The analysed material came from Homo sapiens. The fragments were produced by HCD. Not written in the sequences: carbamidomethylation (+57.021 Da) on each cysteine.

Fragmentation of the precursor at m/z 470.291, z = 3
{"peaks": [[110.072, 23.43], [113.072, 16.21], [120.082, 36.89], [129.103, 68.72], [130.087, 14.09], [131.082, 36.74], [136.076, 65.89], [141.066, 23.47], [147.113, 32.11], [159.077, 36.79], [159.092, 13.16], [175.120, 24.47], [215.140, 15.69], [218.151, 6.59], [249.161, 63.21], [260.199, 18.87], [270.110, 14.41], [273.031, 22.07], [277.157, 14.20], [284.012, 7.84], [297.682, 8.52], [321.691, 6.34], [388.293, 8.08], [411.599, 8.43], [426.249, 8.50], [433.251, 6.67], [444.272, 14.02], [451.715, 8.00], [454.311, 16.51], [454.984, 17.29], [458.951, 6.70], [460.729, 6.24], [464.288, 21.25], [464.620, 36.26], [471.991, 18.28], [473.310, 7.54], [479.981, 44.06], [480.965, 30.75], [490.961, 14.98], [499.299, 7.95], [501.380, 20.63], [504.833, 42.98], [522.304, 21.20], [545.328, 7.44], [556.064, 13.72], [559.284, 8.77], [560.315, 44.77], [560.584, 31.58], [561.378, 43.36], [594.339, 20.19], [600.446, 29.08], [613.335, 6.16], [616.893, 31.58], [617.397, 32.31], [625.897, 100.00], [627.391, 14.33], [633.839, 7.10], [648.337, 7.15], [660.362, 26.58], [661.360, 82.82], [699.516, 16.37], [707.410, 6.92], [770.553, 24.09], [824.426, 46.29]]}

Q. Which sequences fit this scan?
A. GTEITHAVVIKKL
Match probability: 99%

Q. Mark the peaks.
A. H immonium at 110.072 | a2 at 131.082 | b2-H2O at 141.066 | b2 at 159.077 | y2 at 260.199 | b3-H2O at 270.110 | y3 at 388.293 | y8²⁺ at 454.311 | precursor-H2O³⁺ at 464.288 | precursor-NH3³⁺ at 464.620 | y4 at 501.380 | y9²⁺ at 504.833 | y10²⁺ at 561.378 | y5 at 600.446 | y11-H2O²⁺ at 616.893 | y11-H2O²⁺ M+1 at 617.397 | y11²⁺ at 625.897 | y6 at 699.516 | y7 at 770.553

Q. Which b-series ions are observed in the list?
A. b2.

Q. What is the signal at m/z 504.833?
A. You are looking at y9²⁺ at m/z 504.833, which corresponds to the last 9 residues (THAVVIKKL), charge 2+.